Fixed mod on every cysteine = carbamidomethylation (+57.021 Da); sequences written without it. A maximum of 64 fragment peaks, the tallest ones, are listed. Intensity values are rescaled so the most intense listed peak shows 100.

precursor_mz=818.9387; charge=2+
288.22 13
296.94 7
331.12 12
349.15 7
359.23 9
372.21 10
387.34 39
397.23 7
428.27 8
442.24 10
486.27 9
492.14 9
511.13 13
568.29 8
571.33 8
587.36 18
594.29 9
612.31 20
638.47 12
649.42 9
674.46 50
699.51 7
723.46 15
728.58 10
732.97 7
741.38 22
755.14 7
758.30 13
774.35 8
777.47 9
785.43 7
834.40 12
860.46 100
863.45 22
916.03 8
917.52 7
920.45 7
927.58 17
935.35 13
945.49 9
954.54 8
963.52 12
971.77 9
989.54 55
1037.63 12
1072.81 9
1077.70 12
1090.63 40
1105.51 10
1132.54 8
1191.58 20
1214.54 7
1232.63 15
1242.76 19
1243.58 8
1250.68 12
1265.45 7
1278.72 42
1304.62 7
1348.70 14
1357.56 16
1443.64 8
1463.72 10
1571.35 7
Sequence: STGLSTTEWSTVVLR (confidence 0.99)
Modifications: none
Chemical formula: C71H117N19O25
Monoisotopic mass: 1635.8468 Da
Intensity explained: 48%
Backbone bonds with an ion: 9 of 14
Measured neutral mass: 1635.863 Da
Assigned peaks: 288.22 [y(2)], 359.23 [b(4)], 387.34 [y(3)], 428.27 [b(5)-H2O], 486.27 [y(4) or y(8)-H2O^2], 587.36 [y(5)], 674.46 [y(6)], 777.47 [b(8)], 860.46 [y(7)], 945.49 [b(9)-H2O], 963.52 [b(9)], 989.54 [y(8)], 1090.63 [y(9)], 1191.58 [y(10)], 1232.63 [b(12)-H2O], 1250.68 [b(12)], 1278.72 [y(11)]

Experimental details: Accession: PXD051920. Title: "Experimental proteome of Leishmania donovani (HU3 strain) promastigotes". The sample was taken from Leishmania donovani. Sample conditions: strain: HU3; material: promastigote cells; time: mid-logarithmic growth phase; medium: RPMI with 10% fetal bovine serum and hemin. Enzymatic digestion was performed using trypsin. Data were collected on LTQ Orbitrap Velos. Fragment m/z values are accurate only to about 0.5.